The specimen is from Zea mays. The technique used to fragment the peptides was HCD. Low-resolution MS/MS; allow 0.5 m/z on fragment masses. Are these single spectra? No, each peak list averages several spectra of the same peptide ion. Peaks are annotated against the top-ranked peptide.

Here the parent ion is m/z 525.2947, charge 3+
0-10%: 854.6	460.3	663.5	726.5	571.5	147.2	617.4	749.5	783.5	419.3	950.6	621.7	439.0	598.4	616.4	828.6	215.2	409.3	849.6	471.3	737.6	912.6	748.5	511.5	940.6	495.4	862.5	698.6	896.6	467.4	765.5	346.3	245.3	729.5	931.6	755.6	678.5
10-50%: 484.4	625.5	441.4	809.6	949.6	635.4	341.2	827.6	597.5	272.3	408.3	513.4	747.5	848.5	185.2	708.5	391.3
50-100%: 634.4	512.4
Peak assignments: 147.2 y1 | 408.3 y3 | 634.4 y5 | 747.5 y6 | 848.5 y7 | 949.6 y8 | 441.4 b4 | 512.4 b5 | 625.5 b6 | 726.5 b7 | 827.6 b8 | 940.6 b9 | 391.3 y3-NH3 | 616.4 y5-H2O | 617.4 y5-NH3 | 495.4 b5-NH3 | 708.5 b7-H2O | 809.6 b8-H2O | 484.4 a5 | 597.5 a6 | 409.3 y3 13C | 513.4 b5 13C | 635.4 y5 13C | 748.5 y6 13C | 828.6 b8 13C | 849.6 y7 13C | 950.6 y8 13C
Proposed peptides:
- RVGQAITTLPENFK (near certain, 99%)
Modified residues: none | Molecular formula: C70H116N20O21 | Calculated mass: 1572.8624 Da | Explained intensity: 77% | Residues whose order the peaks leave open: R1-Q4, P10-E11, N12-F13